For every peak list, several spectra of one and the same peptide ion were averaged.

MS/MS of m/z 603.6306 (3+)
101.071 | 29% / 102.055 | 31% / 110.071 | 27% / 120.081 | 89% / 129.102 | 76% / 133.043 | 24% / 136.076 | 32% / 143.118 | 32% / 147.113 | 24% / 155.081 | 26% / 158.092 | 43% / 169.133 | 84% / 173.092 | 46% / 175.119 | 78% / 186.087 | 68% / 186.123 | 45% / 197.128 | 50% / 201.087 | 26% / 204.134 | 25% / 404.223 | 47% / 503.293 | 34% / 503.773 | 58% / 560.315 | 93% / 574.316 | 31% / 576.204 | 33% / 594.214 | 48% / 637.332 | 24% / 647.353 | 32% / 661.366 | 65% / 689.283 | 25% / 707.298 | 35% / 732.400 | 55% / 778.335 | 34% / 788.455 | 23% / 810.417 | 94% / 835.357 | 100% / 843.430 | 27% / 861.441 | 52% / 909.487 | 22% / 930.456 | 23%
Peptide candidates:
1. E(-18.01)HEDTLAGIEATGVTQR (firm, 99%)
Cleavages seen: 11 of 16; From protein: Protein YciN (yciN, P0AB61); Protein positions: 23-39; Order not fixed by the main ion series: E1-T5, T15-Q16
Marked peaks:
| m/z | ion |
|---|---|
| 835.357 | b8 |
| 560.315 | y5 |
| 175.119 | y1 |
| 661.366 | y6 |
| 732.400 | y7 |
| 861.441 | y8 |
| 594.214 | b5 |
| 404.223 | y3 |
| 173.092 | internal-AT |
| 158.092 | y1-NH3 |
| 707.298 | b6 |
| 503.293 | y4 |
| 778.335 | b7 |
| 576.204 | b5-H2O |
| 102.055 | imm(E) |
| 101.071 | imm(Q) |
| 110.071 | imm(H) |
| 843.430 | y8-H2O |
| 155.081 | internal-AT-H2O |
| 201.087 | internal-EA |
| 689.283 | b6-H2O |

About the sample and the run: In terms of species, the sample is from Escherichia coli. Dissociation method: HCD.